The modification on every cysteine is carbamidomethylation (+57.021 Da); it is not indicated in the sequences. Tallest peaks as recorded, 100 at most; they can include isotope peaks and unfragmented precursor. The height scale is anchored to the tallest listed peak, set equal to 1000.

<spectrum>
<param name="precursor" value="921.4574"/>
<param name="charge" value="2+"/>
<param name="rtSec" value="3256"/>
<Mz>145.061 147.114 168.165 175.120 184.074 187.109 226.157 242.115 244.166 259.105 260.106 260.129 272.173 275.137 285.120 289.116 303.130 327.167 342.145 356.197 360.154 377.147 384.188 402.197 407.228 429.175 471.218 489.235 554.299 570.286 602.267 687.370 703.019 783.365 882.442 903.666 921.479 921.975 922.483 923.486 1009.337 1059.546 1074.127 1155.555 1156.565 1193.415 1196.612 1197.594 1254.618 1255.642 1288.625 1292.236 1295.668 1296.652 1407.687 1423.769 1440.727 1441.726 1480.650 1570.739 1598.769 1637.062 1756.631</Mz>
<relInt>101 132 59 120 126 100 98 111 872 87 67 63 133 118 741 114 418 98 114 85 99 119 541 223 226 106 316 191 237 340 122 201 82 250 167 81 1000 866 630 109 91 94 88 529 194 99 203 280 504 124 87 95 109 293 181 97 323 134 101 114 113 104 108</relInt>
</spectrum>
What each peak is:
147.114: y1 +K
244.166: y2 +P
407.228: y3 +Y
554.299: y4 +F
783.365: y6 +ND
882.442: y7 +V
1155.555: y9 +CL
1254.618: y10 +V
1440.727: y12 +SV
145.061: b1 +[Carbamyl]-T
303.130: b3 +GT
402.197: b4 +V
489.235: b5 +S
687.370: b7 +VV
1059.546: b10 +CLV
1288.625: b12 +ND
1598.769: b14 +FY
226.157: y2-H2O
184.074: b2-H2O
285.120: b3-H2O
384.188: b4-H2O
471.218: b5-H2O
570.286: b6-H2O
275.137: a3
187.109: VS internal
260.106: VC internal
377.147: NDF internal
1156.565: y9 M+1
1441.726: y12 M+1
Proposed peptide: [Carbamyl]-TGTVSVVCLVNDFYPK - 90%
Monoisotopic mass: 1840.9029 Da | Share of listed intensity explained: 55% | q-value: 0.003 | Order not shown by the fragments: G2-T3, C8-L9, N11-D12

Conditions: Digestion protease: trypsin. Spectrometer: LTQ Orbitrap Elite.